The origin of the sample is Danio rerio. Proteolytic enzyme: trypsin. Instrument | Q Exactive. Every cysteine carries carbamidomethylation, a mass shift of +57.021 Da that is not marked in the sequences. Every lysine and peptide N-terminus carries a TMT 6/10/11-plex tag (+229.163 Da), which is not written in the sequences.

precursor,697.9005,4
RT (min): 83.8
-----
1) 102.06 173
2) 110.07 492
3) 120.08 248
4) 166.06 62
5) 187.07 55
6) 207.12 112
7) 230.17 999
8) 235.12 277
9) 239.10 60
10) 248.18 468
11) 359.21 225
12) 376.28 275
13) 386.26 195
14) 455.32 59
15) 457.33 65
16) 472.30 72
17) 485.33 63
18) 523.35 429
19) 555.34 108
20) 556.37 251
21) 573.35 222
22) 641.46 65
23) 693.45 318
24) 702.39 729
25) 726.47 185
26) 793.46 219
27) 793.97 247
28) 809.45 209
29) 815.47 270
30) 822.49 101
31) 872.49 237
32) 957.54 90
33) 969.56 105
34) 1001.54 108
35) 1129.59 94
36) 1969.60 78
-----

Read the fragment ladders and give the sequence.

The 4+ precursor ion, m/z 697.9005, has neutral mass 2787.573 Da.

y series, read from the C-terminus, starting from water plus a proton (19.018):
y1 376.28: +357.26 = K(+229.16)
y2 523.35: +147.07 = F
y4 693.45: +170.10 = a gap, perhaps A + V, or G + L/I
y5 822.49: +129.04 = E
y6 969.56: +147.07 = F
Last y ion to MH+: 1819.02 = residues left unassigned

b series from the N-terminal end, starting value H+ (1.007):
b1 359.21: +358.20 = E with the terminal +229.16
b2 472.30: +113.09 = L/I
b3 573.35: +101.05 = T
b4 702.39: +129.04 = E
b5 815.47: +113.08 = L/I
b6 872.49: +57.02 = G
b7 1001.54: +129.05 = E
b8 1129.59: +128.05 = Q

Joining the ladders at b 1129.59 and y 969.56: 690.44 = residues left unassigned

These steps get as far as ELTELGEQ[690.44]FE[170.10]FK, leaving the gaps open. Each L may be isoleucine.

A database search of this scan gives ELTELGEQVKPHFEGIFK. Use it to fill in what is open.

The gap of 690.44 is VK[+229.1629]PH, calculated 690.438.
The gap of 170.10 is GI, calculated 170.106.
Its calculated mass is 2787.578 Da, and the precursor gives 2787.573.

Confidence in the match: firm
Labelled peaks: 376.28 [y1]; 523.35 [y2]; 693.45 [y4]; 822.49 [y5]; 969.56 [y6]; 359.21 [b1]; 472.30 [b2]; 573.35 [b3]; 702.39 [b4]; 815.47 [b5]; 872.49 [b6]; 1001.54 [b7]; 1129.59 [b8]; 793.46 [b10++]; 555.34 [b3-H2O]; 187.07 [GE internal]; 207.12 [PH-CO internal]; 235.12 [PH internal]; 455.32 [KP internal]; 457.33 [VK internal]; 102.06 [imm(E)]; 110.07 [imm(H)]; 120.08 [imm(F)]; 230.17 [cleaved tag]; 793.97 [b10++ M+1]